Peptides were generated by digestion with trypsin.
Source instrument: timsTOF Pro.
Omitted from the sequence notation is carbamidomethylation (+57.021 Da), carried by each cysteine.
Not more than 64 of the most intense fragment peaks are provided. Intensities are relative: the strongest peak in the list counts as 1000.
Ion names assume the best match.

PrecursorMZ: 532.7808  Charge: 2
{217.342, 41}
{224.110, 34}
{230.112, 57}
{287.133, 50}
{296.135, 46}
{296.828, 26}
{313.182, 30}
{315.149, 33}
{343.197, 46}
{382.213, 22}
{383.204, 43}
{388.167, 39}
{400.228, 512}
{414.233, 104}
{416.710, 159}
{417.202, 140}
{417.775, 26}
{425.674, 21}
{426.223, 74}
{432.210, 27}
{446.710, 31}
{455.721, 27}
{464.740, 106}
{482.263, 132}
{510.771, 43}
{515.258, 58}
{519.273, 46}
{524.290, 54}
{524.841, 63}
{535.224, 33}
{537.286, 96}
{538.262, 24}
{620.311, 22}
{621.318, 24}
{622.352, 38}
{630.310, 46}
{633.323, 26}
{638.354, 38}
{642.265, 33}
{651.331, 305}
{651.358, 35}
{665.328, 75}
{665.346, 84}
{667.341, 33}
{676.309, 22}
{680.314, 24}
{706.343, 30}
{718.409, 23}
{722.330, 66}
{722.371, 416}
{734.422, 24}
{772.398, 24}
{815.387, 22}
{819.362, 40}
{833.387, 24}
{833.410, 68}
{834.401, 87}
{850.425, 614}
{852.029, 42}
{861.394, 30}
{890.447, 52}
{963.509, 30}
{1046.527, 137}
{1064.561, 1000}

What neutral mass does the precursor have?
1063.547 Da, obtained as 2 × (m/z − 1.00728).

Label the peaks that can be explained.
1064.561,precursor
850.425,y7
400.228,y3
722.371,y6
651.331,y5
417.202,y7-NH3++
482.263,y8++
414.233,b4
537.286,y4
665.328,b6
833.410,y7-NH3
890.447,b8
343.197,b3
519.273,y4-H2O
383.204,y3-NH3
963.509,y8

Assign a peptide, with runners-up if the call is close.
TIQANHPQR (firm)

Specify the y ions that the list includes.
y3, y4, y5, y6, y7 and y8.